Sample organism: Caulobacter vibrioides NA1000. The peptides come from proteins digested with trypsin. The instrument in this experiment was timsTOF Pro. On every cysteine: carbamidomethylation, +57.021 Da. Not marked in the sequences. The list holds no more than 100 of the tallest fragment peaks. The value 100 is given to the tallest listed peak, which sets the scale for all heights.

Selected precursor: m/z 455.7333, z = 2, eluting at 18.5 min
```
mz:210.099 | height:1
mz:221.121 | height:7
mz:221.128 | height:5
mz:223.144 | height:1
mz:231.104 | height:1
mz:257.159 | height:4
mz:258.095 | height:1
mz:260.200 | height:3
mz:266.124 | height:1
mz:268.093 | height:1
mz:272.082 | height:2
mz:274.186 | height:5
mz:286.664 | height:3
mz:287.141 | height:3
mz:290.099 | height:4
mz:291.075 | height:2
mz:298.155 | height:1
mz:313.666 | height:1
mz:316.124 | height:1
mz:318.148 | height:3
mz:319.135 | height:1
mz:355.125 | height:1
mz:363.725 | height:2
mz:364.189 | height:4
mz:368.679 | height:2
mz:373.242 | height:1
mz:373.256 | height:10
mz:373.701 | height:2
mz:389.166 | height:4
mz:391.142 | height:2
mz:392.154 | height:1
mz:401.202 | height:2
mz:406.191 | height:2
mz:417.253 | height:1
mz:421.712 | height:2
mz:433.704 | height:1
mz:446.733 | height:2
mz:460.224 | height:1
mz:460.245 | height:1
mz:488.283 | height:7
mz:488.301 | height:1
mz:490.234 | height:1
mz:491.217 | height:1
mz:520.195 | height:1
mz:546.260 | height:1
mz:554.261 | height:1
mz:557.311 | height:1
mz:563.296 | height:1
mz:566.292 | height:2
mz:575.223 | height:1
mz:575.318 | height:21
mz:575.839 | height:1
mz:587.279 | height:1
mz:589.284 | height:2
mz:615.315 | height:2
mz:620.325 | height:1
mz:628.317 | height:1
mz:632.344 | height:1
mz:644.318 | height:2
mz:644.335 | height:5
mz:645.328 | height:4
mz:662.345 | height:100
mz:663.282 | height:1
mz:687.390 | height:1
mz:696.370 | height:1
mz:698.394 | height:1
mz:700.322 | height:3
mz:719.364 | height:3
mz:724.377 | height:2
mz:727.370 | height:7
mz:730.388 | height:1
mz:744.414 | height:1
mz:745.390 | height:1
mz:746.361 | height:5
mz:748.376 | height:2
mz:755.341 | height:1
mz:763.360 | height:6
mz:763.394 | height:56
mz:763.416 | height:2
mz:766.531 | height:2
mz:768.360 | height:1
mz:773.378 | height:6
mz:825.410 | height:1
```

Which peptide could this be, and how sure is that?
FTSSDVVR (confidence 99%)

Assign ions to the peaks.
221.128 is a(2)+ | 257.159 is y(2)-NH3+ | 274.186 is y(2)+ | 290.099 is internal SSD | 318.148 is b(3)-H2O+ | 373.256 is y(3)+ | 389.166 is internal SSDV | 401.202 is internal SDVV | 446.733 is precursor-H2O++ | 488.283 is y(4)+ | 557.311 is y(5)-H2O+ | 575.318 is y(5)+ | 644.335 is y(6)-H2O+ | 645.328 is y(6)-NH3+ | 662.345 is y(6)+ | 745.390 is y(7)-H2O+ | 746.361 is y(7)-NH3+ | 763.394 is y(7)+

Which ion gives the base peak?
The ion y(6)+ gives the peak at m/z 662.345; it corresponds to the last 6 residues (SSDVVR), charge 1+.